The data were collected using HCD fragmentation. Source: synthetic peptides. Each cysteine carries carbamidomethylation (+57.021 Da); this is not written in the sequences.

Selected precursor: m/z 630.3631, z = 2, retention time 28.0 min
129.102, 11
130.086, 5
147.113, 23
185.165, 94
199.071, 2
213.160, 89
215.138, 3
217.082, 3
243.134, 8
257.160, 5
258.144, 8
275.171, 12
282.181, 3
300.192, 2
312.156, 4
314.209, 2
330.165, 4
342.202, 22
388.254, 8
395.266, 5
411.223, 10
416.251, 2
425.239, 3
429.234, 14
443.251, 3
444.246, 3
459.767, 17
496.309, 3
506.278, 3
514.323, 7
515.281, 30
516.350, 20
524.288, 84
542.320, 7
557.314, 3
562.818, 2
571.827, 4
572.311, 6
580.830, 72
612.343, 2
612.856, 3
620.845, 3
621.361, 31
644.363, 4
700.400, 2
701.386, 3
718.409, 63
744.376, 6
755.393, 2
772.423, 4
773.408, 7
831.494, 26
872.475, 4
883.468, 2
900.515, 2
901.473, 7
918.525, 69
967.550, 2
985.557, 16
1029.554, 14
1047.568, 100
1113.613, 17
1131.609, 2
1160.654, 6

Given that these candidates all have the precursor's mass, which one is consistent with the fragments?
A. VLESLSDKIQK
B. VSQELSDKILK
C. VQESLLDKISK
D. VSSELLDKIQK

A fits best. Matched b and y ion counts: 22 for A, 5 for B, 5 for C and 11 for D.

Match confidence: 0.99
Assignments: 147.113 = y1 | 275.171 = y2 | 388.254 = y3 | 516.350 = y4 | 718.409 = y6 | 831.494 = y7 | 416.251 = y7(2+) | 918.525 = y8 | 459.767 = y8(2+) | 1047.568 = y9 | 524.288 = y9(2+) | 1160.654 = y10 | 580.830 = y10(2+) | 213.160 = b2 | 342.202 = b3 | 429.234 = b4 | 542.320 = b5 | 744.376 = b7 | 872.475 = b8 | 985.557 = b9 | 1113.613 = b10 | 557.314 = b10(2+) | 129.102 = y1-H2O | 130.086 = y1-NH3 | 257.160 = y2-H2O | 258.144 = y2-NH3 | 700.400 = y6-H2O | 701.386 = y6-NH3 | 900.515 = y8-H2O | 1029.554 = y9-H2O | 515.281 = y9-H2O(2+) | 571.827 = y10-H2O(2+) | 572.311 = y10-NH3(2+) | 411.223 = b4-H2O | 967.550 = b9-H2O | 185.165 = a2 | 314.209 = a3 | 514.323 = a5 | 621.361 = prec-H2O(2+) | 199.071 = internal ES-H2O | 215.138 = internal LE-CO | 217.082 = internal ES | 243.134 = internal LE | 312.156 = internal LES-H2O | 330.165 = internal LES | 443.251 = internal LESL | 444.246 = internal LSDK